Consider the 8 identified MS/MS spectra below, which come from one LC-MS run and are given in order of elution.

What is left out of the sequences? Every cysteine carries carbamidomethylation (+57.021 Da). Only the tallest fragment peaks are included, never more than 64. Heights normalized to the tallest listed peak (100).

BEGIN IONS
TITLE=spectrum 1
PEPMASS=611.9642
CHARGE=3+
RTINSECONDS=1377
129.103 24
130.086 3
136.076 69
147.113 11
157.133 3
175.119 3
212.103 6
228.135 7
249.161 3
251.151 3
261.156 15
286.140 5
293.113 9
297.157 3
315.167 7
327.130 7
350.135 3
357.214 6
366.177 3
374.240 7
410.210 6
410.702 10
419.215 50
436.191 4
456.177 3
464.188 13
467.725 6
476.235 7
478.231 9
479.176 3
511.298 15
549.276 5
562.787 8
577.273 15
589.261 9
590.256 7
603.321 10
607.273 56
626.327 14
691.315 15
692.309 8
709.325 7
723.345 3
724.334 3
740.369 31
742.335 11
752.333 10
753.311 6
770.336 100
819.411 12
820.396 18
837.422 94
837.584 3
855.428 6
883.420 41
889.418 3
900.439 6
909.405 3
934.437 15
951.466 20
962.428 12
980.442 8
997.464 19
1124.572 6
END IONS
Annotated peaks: b6 = 770.34, y7 = 837.42, imm. Y = 136.08, b5 = 607.27, y7++ = 419.22, b7 = 883.42, y6 = 740.37, y1-H2O = 129.10, y8 = 951.47, b8 = 997.46, y7-NH3 = 820.40, PNDHL internal = 577.27, y2 = 261.16, PNDHLN internal = 691.32, y4 = 511.30, y8-NH3 = 934.44, y5 = 626.33, PNDH internal = 464.19, y7-H2O = 819.41, y1 = 147.11, a6 = 742.34, y7-NH3++ = 410.70, b6-H2O = 752.33, b4 = 478.23, b5-H2O = 589.26, EY internal = 293.11, PNDHLN internal M+1 = 692.31, b8-NH3 = 980.44, LN internal = 228.14, b5-H2O M+1 = 590.26, y3 = 374.24, y8++ = 476.24, PND internal = 327.13, b3 = 315.17, a7 = 855.43, y7-H2O++ = 410.21, b6-NH3 = 753.31, NP internal = 212.10, y3-NH3 = 357.21, y8-NH3++ = 467.73, YEY internal = 456.18, GEY internal = 350.14, y6-NH3 = 723.35, DHL internal = 366.18, b3-H2O = 297.16, HL internal = 251.15, y1-NH3 = 130.09, GEYE internal = 479.18
Assignment: KGEYEYLNPNDHLNK
Est. probability: 99%
Error: +0.8 ppm
Share of listed intensity explained: 91%
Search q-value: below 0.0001
Protein's organism: Photorhabdus laumondii
Measured neutral mass: 1832.871 Da

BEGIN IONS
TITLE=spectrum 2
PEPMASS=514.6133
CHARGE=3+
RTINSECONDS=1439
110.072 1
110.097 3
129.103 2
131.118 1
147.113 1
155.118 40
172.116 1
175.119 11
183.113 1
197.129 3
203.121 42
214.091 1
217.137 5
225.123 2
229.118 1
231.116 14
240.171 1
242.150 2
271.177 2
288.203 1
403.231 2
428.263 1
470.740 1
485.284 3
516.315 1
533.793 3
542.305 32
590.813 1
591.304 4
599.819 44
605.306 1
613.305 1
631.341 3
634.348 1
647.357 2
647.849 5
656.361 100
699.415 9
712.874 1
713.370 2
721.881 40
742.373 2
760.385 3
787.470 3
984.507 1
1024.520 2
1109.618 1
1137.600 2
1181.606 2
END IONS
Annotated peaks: y11++ = 656.36, y10++ = 599.82, a2 = 203.12, y12++ = 721.88, y9++ = 542.31, b2 = 231.12, y1 = 175.12, y6 = 699.42, y11-NH3++ = 647.85, y10-NH3++ = 591.30, y8++ = 485.28, y9-NH3++ = 533.79, y12-NH3++ = 713.37, y2-NH3 = 271.18, y11-H2O++ = 647.36, y10-NH3 = 1181.61, y2 = 288.20, ID internal = 229.12, y7++ = 428.26, y10-H2O++ = 590.81, y12-H2O++ = 712.87, b8++ = 470.74
Assignment: VMIDNNRPNTVLR
Est. probability: 99%
Error: +2.4 ppm
Share of listed intensity explained: 78%
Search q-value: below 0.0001
Protein's organism: Photorhabdus laumondii
Measured neutral mass: 1540.818 Da

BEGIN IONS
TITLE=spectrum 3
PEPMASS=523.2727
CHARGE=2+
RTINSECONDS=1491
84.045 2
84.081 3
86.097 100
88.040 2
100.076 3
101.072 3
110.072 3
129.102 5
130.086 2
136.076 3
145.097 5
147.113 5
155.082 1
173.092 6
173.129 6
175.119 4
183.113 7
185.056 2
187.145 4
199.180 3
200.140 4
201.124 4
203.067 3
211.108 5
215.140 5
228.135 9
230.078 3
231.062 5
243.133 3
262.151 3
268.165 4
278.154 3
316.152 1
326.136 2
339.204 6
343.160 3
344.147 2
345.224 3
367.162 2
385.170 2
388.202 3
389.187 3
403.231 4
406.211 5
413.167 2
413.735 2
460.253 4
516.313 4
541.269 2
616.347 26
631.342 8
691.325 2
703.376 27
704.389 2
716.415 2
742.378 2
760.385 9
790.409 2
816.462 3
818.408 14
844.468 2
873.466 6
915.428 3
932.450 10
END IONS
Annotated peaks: imm. L/I = 86.10, y6 = 703.38, y5 = 616.35, y7 = 818.41, y8 = 932.45, b2 = 228.14, PIQ internal = 339.20, y1 = 147.11, b2-NH3 = 211.11, y1-H2O = 129.10, y3 = 406.21, a2 = 200.14, DS internal = 203.07, imm. Q = 101.07, y3-H2O = 388.20, ND internal = 230.08, b3 = 343.16, y3-NH3 = 389.19, y2 = 278.15, imm. K-NH3 = 84.08, y8-NH3 = 915.43, imm. D = 88.04, y1-NH3 = 130.09, DS-H2O internal = 185.06, b3-NH3 = 326.14, imm. Q-NH3 = 84.05, y6 M+1 = 704.39, b4-NH3 = 413.17
Assignment: LNDSPIQMK
Est. probability: 99%
Error: +3.3 ppm
Share of listed intensity explained: 67%
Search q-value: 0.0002
Protein's organism: Photorhabdus laumondii
Measured neutral mass: 1044.531 Da
Likely also present: ATLEDLGQAK/2 at m/z 523.28, with b2 = 173.09, y4 = 403.23, y5 = 516.31, y6 = 631.34, y7 = 760.39, y8 = 873.47

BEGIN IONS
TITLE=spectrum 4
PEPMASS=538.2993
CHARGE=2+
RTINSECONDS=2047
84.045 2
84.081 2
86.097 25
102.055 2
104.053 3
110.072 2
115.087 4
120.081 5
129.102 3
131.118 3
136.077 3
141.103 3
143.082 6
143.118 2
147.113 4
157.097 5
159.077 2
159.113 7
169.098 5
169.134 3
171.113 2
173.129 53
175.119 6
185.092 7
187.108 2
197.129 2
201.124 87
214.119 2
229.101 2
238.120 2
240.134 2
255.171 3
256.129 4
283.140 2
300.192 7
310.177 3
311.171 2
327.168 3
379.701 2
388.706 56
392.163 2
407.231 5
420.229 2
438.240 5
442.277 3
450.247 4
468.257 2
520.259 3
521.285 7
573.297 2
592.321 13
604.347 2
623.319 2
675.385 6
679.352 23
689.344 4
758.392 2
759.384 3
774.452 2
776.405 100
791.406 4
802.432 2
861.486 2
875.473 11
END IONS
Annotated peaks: y7 = 776.41, b2 = 201.12, y7++ = 388.71, a2 = 173.13, imm. L/I = 86.10, y6 = 679.35, y5 = 592.32, y8 = 875.47, b3 = 300.19, y4 = 521.29, PS internal = 185.09, AA internal = 143.08, y1 = 175.12, PS-CO internal = 157.10, imm. F = 120.08, y8++ = 438.24, y3 = 450.25, AA-CO internal = 115.09, PSA internal = 256.13, y7-NH3 = 759.38, VP-CO internal = 169.13, PSAA internal = 327.17, VP internal = 197.13, PSA-H2O internal = 238.12, y7-H2O++ = 379.70, y7-H2O = 758.39, SA internal = 159.08, imm. Q-NH3 = 84.05
Assignment: SIVPSAAFQR
Est. probability: 99%
Error: +1.7 ppm
Share of listed intensity explained: 82%
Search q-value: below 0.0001
Protein's organism: Photorhabdus laumondii
Measured neutral mass: 1074.584 Da

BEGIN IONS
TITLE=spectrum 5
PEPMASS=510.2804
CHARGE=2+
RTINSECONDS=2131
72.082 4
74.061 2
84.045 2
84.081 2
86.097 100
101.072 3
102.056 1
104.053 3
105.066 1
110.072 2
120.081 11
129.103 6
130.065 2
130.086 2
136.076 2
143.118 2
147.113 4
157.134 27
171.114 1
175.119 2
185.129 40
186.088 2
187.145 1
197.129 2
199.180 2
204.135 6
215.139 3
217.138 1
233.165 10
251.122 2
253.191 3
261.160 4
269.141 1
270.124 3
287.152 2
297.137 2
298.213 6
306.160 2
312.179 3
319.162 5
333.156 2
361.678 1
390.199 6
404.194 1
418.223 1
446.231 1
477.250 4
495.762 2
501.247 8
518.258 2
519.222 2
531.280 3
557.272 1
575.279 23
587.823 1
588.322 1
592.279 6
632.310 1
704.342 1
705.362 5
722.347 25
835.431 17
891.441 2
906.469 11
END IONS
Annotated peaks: imm. L/I = 86.10, b2 = 185.13, a2 = 157.13, y7 = 722.35, y6 = 575.28, y8 = 835.43, imm. F = 120.08, y9 = 906.47, LF-CO internal = 233.17, b3 = 298.21, y2 = 204.14, y1-H2O = 129.10, y4 = 390.20, y3 = 319.16, y1 = 147.11, LF internal = 261.16, imm. Q = 101.07, imm. K-NH3 = 84.08, FGQ internal = 333.16, y1-NH3 = 130.09, GQ internal = 186.09, imm. Q-NH3 = 84.05, y5 = 518.26, y5-NH3++ = 251.12, y8++ = 418.22, y7++ = 361.68, y7-H2O = 704.34, FGQA internal = 404.19, y6-H2O = 557.27
Assignment: IALFGQADGK
Est. probability: 99%
Error: +1.5 ppm
Share of listed intensity explained: 80%
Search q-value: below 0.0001
Protein's organism: Photorhabdus laumondii
Measured neutral mass: 1018.546 Da

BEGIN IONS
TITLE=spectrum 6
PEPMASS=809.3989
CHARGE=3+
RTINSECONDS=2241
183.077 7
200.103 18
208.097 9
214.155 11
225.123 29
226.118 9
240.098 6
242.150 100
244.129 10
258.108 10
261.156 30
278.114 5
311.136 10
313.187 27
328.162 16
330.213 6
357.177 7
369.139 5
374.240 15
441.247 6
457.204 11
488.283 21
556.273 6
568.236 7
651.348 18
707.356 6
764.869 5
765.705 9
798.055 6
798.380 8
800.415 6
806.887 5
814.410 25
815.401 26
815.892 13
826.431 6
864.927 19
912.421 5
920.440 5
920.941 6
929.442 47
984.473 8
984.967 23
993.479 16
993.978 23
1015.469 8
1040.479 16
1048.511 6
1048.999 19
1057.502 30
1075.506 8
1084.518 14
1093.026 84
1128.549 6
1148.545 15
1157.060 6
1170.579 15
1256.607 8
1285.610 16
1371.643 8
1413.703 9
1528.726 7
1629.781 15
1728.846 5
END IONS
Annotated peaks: b2 = 242.15, y18++ = 1093.03, y7 = 929.44, y8 = 1057.50, y2 = 261.16, b2-NH3 = 225.12, b3 = 313.19, y6 M+1 = 815.40, y6 = 814.41, y16-NH3++ = 984.97, y16++ M+1 = 993.98, y4 = 488.28, y17-NH3++ = 1049.00, y14++ = 864.93, y5 = 651.35, QA internal = 200.10, y10 = 1285.61, y16++ = 993.48, QAQ internal = 328.16, y8-NH3 = 1040.48, y9 = 1170.58, y13 = 1629.78, y3 = 374.24, y19-NH3++ = 1148.55, y18-NH3++ = 1084.52, a2 = 214.16, AQQE internal = 457.20, QE internal = 258.11, y2-NH3 = 244.13, y11 = 1413.70, b14-NH3++ = 798.38, y16-H2O++ = 984.47, b11 = 1256.61, y12 = 1528.73, QEV internal = 357.18, y19++ = 1157.06, y15-NH3++ = 920.94, QE-H2O internal = 240.10, y17-H2O++ = 1048.51, y11++ = 707.36, b4 = 441.25, YN internal = 278.11, y12++ = 764.87, y15-H2O++ = 920.44, y14 = 1728.85
Assignment: IQAQQEVTDKDLQDYYNLNK
Est. probability: 99%
Error: -0.5 ppm
Share of listed intensity explained: 85%
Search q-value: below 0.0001
Protein's organism: Photorhabdus laumondii
Measured neutral mass: 2425.175 Da

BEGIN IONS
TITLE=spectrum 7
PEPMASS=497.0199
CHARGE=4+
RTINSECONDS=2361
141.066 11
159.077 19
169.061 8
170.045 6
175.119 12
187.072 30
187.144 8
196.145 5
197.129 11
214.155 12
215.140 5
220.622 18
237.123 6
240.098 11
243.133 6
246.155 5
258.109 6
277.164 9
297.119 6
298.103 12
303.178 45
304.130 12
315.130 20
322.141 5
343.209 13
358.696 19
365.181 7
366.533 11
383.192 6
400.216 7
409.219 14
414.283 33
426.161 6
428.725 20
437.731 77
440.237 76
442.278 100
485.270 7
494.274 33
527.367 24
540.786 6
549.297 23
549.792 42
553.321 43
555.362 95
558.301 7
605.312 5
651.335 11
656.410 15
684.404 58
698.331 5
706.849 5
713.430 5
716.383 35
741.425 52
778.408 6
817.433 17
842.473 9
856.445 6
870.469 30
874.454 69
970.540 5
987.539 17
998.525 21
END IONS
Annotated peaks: b4 = 442.28, b5 = 555.36, y8++ = 437.73, y4 = 440.24, y8 = 874.45, b6 = 684.40, b7 = 741.43, y3 = 303.18, y5 = 553.32, y10-NH3++ = 549.79, y6 = 716.38, a4 = 414.28, y9++ = 494.27, EG internal = 187.07, b8 = 870.47, a5 = 527.37, y10-H2O++ = 549.30, b9 = 998.53, y8-H2O++ = 428.73, GEQ internal = 315.13, GT internal = 159.08, y6++ = 358.70, y4++ = 220.62, y9 = 987.54, y7 = 817.43, a6 = 656.41, y7++ = 409.22, b3 = 343.21, y1 = 175.12, GTY-H2O internal = 304.13, GT-H2O internal = 141.07, y12++ = 651.34, EQ-H2O internal = 240.10, y5++ = 277.16, a8 = 842.47, EG-H2O internal = 169.06, y10++ = 558.30, y9-H2O++ = 485.27, y7-H2O++ = 400.22, GEQ-H2O internal = 297.12, LE internal = 243.13, EQ internal = 258.11, y8-H2O = 856.45, LE-CO internal = 215.14, a7 = 713.43, y13-H2O++ = 706.85, GTY internal = 322.14, y2 = 246.16, a9 = 970.54
Assignment: RVSVLEGEQLGTYLHGAR
Est. probability: 99%
Error: +0.7 ppm
Share of listed intensity explained: 92%
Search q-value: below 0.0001
Protein's organism: Photorhabdus laumondii
Measured neutral mass: 1984.050 Da

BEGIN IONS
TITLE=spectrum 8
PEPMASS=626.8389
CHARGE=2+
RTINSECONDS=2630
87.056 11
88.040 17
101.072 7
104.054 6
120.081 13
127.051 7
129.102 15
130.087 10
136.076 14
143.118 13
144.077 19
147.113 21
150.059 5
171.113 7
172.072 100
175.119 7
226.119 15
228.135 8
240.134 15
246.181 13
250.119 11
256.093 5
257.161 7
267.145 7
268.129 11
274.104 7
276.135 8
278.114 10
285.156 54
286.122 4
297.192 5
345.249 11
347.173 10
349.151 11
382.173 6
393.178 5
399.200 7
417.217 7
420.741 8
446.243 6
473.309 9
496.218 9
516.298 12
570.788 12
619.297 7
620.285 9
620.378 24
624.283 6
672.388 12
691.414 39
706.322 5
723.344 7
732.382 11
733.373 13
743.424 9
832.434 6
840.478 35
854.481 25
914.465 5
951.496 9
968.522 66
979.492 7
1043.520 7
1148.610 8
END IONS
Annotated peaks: b2 = 172.07, y8 = 968.52, b3 = 285.16, y6 = 691.41, y7 = 854.48, y5 = 620.38, y1 = 147.11, a2 = 144.08, y1-H2O = 129.10, imm. Y = 136.08, imm. F = 120.08, y2 = 246.18, GI-CO internal = 143.12, b3-NH3 = 268.13, y3 = 345.25, NY-CO internal = 250.12, NYA internal = 349.15, a1 = 87.06, NY internal = 278.11, AFQ internal = 347.17, y1-NH3 = 130.09, y8-NH3 = 951.50, y4 = 473.31, NYAF internal = 496.22, FQ internal = 276.14, IN internal = 228.14, a3 = 257.16, GI internal = 171.11, imm. Q = 101.07, b4 = 399.20, b3-H2O = 267.15, b4-NH3 = 382.17, AFQV internal = 446.24
Assignment: NGINYAFQVVK
Est. probability: 99%
Error: +1.7 ppm
Share of listed intensity explained: 67%
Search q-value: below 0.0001
Protein's organism: Photorhabdus laumondii
Measured neutral mass: 1251.663 Da
Likely also present: QEQQKPGMLPAGVPLMR/3 at m/z 627.34, with y1 = 175.12, y4 = 516.30, y6 = 672.39, y7 = 743.42, y8 = 840.48

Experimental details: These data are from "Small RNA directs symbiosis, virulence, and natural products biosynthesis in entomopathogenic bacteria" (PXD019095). In terms of species, the sample is from Photorhabdus laumondii. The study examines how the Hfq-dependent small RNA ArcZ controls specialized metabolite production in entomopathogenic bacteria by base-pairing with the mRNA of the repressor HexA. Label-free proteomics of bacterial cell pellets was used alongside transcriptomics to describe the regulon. Protein digestion was performed with trypsin. Which instrument? Q Exactive.